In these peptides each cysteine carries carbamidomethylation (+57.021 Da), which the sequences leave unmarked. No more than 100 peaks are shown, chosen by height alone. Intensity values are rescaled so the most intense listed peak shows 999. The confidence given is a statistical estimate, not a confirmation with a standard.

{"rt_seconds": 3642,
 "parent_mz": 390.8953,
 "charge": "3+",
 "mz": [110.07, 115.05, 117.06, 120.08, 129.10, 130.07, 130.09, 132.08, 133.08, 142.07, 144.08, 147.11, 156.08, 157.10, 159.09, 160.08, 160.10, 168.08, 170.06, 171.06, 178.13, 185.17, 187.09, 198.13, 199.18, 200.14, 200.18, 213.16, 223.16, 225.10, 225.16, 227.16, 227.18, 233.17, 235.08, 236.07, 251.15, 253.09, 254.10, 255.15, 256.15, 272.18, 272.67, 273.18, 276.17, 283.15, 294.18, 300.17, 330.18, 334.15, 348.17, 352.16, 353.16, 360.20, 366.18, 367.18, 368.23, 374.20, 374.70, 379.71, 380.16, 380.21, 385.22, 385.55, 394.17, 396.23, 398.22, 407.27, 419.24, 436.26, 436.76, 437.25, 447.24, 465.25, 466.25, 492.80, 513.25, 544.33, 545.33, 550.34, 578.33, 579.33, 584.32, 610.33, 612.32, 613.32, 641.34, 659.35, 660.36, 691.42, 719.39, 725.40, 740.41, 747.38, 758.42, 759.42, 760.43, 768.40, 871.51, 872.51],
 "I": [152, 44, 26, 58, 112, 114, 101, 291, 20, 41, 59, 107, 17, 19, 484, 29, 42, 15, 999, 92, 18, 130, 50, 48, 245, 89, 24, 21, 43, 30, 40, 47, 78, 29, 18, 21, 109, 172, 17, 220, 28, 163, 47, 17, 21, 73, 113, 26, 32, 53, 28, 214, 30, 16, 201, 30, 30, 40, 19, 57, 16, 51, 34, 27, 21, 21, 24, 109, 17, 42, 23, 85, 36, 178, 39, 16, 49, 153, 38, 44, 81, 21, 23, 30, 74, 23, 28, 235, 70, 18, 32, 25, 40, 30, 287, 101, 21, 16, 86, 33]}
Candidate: WLLVDHLFK (confidence 0.99)
Chemical formula: C59H87N13O12
Calculated mass: 1169.6597 Da
Matched intensity: 47%
Organism: Homo sapiens
Residues the ladder does not order: none
Peak assignments:
- 159.09: imm. W
- 758.42: y_6
- 659.35: y_5
- 352.16: internal VDH
- 366.18: internal DHL
- 465.25: internal LVDH
- 272.18: a_2
- 544.33: y_4
- 110.07: imm. H
- 294.18: y_2
- 129.10: y_1-H2O
- 407.27: y_3
- 147.11: y_1
- 130.09: y_1-NH3
- 759.42: y_6 13C
- 871.51: y_7
- 660.36: y_5 13C
- 120.08: imm. F
- 379.71: y_6^2
- 513.25: internal DHLF
- 272.67: y_4^2
- 436.26: y_7^2
- 160.10: imm. W 13C
- 740.41: y_6-H2O
- 466.25: internal LVDH 13C
- 545.33: y_4 13C
- 385.22: prec-NH3^3
- 872.51: y_7 13C
- 330.18: y_5^2
- 367.18: internal DHL 13C
- 353.16: internal VDH 13C
- 641.34: y_5-H2O
- 385.55: prec-NH3^3 13C
- 300.17: b_2
- 398.22: internal HLF
- 436.76: y_7^2 13C
- 760.43: y_6 13C2
- 276.17: y_2-H2O
- 273.18: a_2 13C
- 492.80: y_8^2

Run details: The biological material was derived from Homo sapiens. The technique used to fragment the peptides was HCD.